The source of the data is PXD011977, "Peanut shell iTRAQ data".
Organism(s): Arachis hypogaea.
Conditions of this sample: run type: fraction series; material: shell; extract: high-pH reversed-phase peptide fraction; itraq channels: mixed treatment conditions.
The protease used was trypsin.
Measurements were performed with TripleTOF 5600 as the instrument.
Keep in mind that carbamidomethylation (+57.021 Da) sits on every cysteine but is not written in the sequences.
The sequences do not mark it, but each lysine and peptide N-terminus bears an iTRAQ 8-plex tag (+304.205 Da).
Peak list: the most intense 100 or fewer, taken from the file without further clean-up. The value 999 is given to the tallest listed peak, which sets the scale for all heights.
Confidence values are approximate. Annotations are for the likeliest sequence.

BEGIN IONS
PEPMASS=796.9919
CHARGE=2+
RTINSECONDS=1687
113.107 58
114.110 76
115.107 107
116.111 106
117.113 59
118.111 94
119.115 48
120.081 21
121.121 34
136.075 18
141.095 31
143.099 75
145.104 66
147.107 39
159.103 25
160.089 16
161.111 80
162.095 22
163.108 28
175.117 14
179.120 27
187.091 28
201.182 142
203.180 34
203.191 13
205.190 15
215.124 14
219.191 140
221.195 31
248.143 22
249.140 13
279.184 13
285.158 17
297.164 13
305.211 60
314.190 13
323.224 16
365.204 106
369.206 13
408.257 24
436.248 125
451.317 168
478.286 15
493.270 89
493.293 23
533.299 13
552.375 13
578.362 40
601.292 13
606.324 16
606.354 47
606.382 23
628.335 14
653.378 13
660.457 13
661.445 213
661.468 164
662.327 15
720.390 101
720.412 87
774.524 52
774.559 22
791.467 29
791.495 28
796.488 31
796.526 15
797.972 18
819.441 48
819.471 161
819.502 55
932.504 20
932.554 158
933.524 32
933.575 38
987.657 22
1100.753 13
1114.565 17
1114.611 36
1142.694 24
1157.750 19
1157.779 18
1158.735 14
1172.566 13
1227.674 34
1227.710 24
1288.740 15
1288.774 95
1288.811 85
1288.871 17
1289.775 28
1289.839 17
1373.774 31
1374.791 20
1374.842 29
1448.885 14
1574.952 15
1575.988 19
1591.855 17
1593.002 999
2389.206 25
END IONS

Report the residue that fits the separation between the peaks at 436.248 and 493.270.
Gap 57.022: glycine (G), residue mass 57.021.

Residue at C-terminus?
K, that is, lysine.

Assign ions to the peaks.
y1 +K at 451.317, y3 +PL at 661.445, y4 +I at 774.524, y6 +NV at 987.657, y7 +I at 1100.753, y8 +G at 1157.750, b1 +M at 436.248, b2 +G at 493.270, b3 +I at 606.354, b4 +N at 720.412, b5 +V at 819.471, b6 +I at 932.554, b8 +PL at 1142.694, a1 at 408.257, a3 at 578.362, a5 at 791.467, precursor at 1593.002, whole tag at 305.211, reporter at 113.107, reporter at 114.110, reporter at 115.107, reporter at 116.111, reporter at 117.113, reporter at 118.111, reporter at 119.115, reporter at 121.121

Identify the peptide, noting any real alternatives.
1. MGINVIPLK [0.90]

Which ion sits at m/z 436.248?
The peak at m/z 436.248 belongs to b1, i.e. the first residue (M), charge 1+.

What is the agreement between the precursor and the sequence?
Expected m/z 797.0045; deviation -15.8 ppm.